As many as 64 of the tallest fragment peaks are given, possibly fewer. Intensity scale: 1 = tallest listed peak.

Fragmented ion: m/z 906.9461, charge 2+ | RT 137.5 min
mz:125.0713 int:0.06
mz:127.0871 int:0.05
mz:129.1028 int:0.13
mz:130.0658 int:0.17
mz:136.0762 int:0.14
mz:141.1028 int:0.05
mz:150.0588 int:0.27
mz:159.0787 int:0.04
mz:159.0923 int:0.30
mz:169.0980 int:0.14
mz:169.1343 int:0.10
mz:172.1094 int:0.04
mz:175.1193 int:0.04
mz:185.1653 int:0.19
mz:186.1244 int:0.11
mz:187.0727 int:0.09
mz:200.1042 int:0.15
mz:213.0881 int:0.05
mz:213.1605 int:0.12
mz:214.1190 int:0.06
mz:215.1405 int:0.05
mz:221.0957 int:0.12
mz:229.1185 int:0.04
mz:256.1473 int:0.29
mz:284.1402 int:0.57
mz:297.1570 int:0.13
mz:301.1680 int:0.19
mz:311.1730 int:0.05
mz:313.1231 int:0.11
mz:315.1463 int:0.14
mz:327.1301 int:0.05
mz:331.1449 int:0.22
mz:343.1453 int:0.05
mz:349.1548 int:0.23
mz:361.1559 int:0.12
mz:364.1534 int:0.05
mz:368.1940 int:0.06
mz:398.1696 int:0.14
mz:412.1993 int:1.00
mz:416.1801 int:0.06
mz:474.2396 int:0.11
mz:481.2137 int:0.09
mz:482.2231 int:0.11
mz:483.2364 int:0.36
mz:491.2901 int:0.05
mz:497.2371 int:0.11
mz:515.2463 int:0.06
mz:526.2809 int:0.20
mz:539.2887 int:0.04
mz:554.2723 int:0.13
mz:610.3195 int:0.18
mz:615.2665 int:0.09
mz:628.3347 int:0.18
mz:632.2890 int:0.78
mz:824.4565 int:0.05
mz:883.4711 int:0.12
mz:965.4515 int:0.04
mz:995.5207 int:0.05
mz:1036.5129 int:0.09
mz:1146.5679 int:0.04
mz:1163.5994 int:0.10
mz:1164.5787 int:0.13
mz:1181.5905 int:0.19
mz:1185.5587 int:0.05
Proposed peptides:
#1 IVGGTEAPVNGWPWQAM [firm, 99%]
Mods: none; Elemental formula: C83H121N21O23S; Theoretical neutral mass: 1811.8665 Da; Precursor error: +6.2 ppm; Bonds covered: 8 of 16; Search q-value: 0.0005; Observed mass: 1811.878 Da; Termini: one end was not made by the enzyme; Stretches of unproven order: I1-V2, G3-A7, P8-V9, N10-G11, P13-W14
Identified fragments: 150.0588 y(1)+, 159.0923 W immonium, 185.1653 a(2)+, 213.1605 b(2)+, 214.1190 internal-VGG, 221.0957 y(2)+, 311.1730 internal-PVN, 331.1449 y(3)-H2O+, 349.1548 y(3)+, 368.1940 internal-PVNG, 412.1993 internal-PWQ, 483.2364 internal-PWQA, 539.2887 b(6)-H2O+, 554.2723 internal-PVNGW, 610.3195 b(7)-H2O+, 615.2665 y(5)-NH3+, 628.3347 b(7)+, 632.2890 y(5)+, 824.4565 b(9)+, 995.5207 b(11)+, 1163.5994 b(12)-H2O+, 1164.5787 b(12)-NH3+, 1181.5905 b(12)+, 1185.5587 y(10)+

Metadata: Origin (species): Nematostella vectensis. Experimental condition: material: whole polyps (3 females pooled); strain: North Carolina population; treatment: control (20 °C, normal conditions). The sample was digested using trypsin. MS2 spectra: HCD, acquired on Q Exactive.